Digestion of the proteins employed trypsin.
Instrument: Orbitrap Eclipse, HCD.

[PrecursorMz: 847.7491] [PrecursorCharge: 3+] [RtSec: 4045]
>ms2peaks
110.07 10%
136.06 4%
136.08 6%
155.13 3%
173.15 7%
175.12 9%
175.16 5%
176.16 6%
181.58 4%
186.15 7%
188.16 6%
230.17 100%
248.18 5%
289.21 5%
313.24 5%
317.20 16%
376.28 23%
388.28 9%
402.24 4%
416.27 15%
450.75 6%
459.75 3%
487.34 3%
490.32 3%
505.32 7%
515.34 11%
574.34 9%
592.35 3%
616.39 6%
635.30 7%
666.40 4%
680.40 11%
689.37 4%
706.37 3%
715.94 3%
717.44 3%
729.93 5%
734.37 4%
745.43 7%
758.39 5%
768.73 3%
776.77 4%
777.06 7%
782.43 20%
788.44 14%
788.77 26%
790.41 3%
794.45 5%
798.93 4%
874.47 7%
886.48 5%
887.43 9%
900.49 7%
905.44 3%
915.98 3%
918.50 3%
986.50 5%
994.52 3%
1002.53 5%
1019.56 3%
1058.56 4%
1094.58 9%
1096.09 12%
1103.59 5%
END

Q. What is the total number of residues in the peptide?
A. Residues: 15.

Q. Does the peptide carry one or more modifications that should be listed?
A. Yes, the following: a TMT 6/10/11-plex tag on the N-terminus, a TMT 6/10/11-plex tag on K8, phosphorylation on S11, phosphorylation on S13 and a TMT 6/10/11-plex tag on K15.

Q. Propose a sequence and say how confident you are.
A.
1) [TMT6plex]-SVVTEEQK[TMT6plex]VES[Phospho]DS[Phospho]EK[TMT6plex] (confident, 99%)

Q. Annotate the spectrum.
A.
230.17  intact tag
289.21  a1
317.20  b1
376.28  y1
388.28  a2
416.27  b2
487.34  a3
505.32  y2
515.34  b3
574.34  y3-H3PO4
616.39  b4
680.40  b8^2+
689.37  y4-H3PO4
717.44  a5
729.93  b9^2+
745.43  b5
794.45  b10^2+
874.47  b6
886.48  b12-H3PO4^2+
1002.53  b7

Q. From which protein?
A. Glycophorin-binding protein 130 (GBP130, Q8I6U8), residues 125 to 139.